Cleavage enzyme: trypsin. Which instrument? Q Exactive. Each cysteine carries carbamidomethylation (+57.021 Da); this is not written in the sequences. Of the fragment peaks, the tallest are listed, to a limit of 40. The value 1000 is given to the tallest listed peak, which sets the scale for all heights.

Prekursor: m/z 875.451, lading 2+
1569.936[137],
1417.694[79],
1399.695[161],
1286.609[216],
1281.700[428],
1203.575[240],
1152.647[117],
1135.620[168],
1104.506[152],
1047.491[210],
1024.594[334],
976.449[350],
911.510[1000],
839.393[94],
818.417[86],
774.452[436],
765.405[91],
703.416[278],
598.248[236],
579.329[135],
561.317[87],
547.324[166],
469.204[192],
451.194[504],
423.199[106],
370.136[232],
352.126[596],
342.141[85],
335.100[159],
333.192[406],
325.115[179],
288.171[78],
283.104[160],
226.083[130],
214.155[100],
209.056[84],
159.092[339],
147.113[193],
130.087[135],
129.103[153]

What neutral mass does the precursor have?
It comes to 1748.887 Da, via (m/z − 1.00728) × 2.

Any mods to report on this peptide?
Yes, this peptide carries cyclisation to pyroglutamate on the N-terminus.

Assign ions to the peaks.
129.103 [y1-H2O], 130.087 [y1-NH3], 147.113 [y1], 159.092 [Imm-W], 209.056 [b2-NH3], 226.083 [b2], 283.104 [b3], 333.192 [y2], 342.141 [a4], 352.126 [b4-H2O], 370.136 [b4], 451.194 [b5-H2O], 469.204 [b5], 547.324 [y4], 598.248 [b6], 703.416 [y6], 774.452 [y7], 839.393 [b8], 911.510 [y8], 976.449 [b9], 1024.594 [y9], 1047.491 [b10], 1104.506 [b11], 1135.620 [y10-NH3], 1152.647 [y10], 1203.575 [b12], 1281.700 [y11], 1286.609 [b13-H2O], 1399.695 [b14-H2O]

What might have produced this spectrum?
[-17.0265]-QNGSVEQIHAGVTLWK [high]

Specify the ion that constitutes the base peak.
m/z 911.510 is labelled y8, which refers to the last 8 residues (HAGVTLWK), charge 1+.

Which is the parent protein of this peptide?
Metalloprotease TldD/E C-terminal domain-containing protein (FUT82_12650, A0A0B7GWA9, Treponema phagedenis), residues 47 to 62.

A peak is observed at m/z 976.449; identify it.
At m/z 976.449: b9, corresponding to the first 9 residues (QNGSVEQIH), charge 1+.

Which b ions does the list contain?
b2, b3, b4, b5, b6, b8, b9, b10, b11 and b12.